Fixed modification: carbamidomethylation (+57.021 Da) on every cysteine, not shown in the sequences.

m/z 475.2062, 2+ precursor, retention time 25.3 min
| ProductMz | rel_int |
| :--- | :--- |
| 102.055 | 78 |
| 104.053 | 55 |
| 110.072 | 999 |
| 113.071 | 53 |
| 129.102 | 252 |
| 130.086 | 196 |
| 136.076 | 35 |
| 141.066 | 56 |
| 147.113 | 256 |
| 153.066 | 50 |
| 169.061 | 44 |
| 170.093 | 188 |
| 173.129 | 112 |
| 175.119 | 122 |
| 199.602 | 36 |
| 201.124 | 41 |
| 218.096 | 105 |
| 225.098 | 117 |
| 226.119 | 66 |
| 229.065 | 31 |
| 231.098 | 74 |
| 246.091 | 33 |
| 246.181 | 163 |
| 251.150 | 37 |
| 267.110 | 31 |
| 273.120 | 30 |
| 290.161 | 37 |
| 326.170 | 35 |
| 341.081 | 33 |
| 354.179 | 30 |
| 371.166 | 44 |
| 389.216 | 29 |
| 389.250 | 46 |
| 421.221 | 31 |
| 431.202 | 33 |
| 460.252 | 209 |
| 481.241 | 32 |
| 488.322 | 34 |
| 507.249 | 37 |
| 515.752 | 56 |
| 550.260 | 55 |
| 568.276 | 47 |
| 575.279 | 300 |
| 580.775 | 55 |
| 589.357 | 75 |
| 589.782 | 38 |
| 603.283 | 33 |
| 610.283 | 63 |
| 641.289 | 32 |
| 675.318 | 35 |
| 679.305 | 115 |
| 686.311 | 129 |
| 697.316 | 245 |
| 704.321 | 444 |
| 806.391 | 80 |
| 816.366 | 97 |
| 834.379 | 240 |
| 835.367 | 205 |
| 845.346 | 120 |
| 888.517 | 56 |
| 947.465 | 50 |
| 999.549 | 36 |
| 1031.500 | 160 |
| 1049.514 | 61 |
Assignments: 175.119 (y1), 389.216 (y3), 460.252 (y4), 575.279 (y5), 704.321 (y6), 835.367 (y7), 246.091 (b2), 273.120 (y2-17), 686.311 (y6-18), 229.065 (b2-17), 218.096 (a2), 102.055 (Imm-E), 104.053 (Imm-M)
Peptide call: NMEDAVDR
Reliability: firm, 99%
Runners-up: none in contention
Mods: none | Elemental formula: C36H60N12O16S | Explained intensity: 26% | Backbone bonds with an ion: 6 of 7 | Precursor neutral mass: 948.398 Da | Residues whose order the peaks leave open: V6-D7
Likely interfering peptide: HSLTEEHITEVK, charge 3, m/z 474.91; its peaks: 147.113 (y1), 225.098 (b2), 246.181 (y2), 568.276 (b5), 589.357 (y5), 697.316 (b6), 834.379 (b7), 947.465 (b8)

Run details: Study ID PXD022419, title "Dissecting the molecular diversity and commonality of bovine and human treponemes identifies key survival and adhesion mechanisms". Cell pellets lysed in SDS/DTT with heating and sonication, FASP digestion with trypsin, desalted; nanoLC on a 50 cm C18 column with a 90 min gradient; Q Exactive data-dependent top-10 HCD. Conditions of this sample: organism: Treponema phagedenis; material: cell pellet. For digestion, trypsin was used. The data come from Q Exactive.